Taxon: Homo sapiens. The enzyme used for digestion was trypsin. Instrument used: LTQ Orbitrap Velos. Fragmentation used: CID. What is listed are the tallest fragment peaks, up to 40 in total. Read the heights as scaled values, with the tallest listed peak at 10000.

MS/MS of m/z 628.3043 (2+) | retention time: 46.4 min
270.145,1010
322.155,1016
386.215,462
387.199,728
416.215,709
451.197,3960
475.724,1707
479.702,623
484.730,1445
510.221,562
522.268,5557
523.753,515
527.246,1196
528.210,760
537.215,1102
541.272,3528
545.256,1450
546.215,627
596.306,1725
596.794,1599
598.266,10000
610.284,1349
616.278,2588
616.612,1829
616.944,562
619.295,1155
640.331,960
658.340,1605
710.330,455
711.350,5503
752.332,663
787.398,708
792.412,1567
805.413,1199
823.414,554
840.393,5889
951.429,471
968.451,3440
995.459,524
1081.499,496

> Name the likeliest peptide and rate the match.
1. SSIQELFEM(ox)R, confident, 99%

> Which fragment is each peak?
270.15	b3-H2O
322.16	y2
387.20	y3-CH4SO
416.22	b4
451.20	y3
475.72	y7-H2O++
484.73	y7++
527.25	b5-H2O
541.27	y8++
545.26	b5
596.31	p-CH4SO++
598.27	y4
619.30	p-H2O++
640.33	b6-H2O
658.34	b6
711.35	y5
787.40	b7-H2O
805.41	b7
840.39	y6
951.43	y7-NH3
968.45	y7

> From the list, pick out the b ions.
b4, b5, b6 and b7.